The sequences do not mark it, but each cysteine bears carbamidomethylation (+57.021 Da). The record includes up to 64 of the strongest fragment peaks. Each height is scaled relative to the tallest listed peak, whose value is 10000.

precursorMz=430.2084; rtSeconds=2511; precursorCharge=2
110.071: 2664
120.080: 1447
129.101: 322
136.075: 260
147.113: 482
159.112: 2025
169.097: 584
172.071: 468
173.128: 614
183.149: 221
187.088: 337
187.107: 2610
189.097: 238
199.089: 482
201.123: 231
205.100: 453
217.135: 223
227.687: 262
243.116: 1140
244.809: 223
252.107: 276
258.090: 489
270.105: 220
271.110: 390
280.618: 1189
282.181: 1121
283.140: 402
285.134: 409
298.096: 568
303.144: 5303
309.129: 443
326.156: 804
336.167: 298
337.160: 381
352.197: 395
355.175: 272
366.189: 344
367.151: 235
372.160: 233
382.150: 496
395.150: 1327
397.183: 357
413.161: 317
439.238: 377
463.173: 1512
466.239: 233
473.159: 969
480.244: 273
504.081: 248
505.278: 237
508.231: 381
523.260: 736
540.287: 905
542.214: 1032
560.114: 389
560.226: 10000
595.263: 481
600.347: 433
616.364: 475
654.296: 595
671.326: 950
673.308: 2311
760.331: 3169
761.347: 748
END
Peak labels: {"560.226": "y4", "303.144": "y2", "760.331": "y6", "110.071": "imm H", "187.107": "b2", "673.308": "y5", "159.112": "a2", "463.173": "y3", "120.080": "imm F", "395.150": "int PCH", "280.618": "y4^2", "282.181": "b3-H2O", "542.214": "y4-H2O", "173.128": "int SL-CO", "169.097": "b2-H2O", "298.096": "int CH", "258.090": "int PC", "285.134": "y2-H2O", "337.160": "y5^2", "508.231": "int LPCH", "201.123": "int SL"}
Peptide candidates:
#1 VSLPCHF 99%
Modified residues: only the fixed ones | Formula: C39H58N10O10S | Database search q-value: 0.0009 | Protein: Versican core protein (VCAN, P13611) | Protein's organism: Homo sapiens | Neutral mass: 858.402 Da | Termini: one end was not made by the enzyme | Stretches of unproven order: H6-F7

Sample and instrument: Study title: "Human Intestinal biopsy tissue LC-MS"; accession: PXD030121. The sample was obtained from Homo sapiens. Digestion enzyme: trypsin. Which instrument and fragmentation? Orbitrap Exploris 480 and HCD.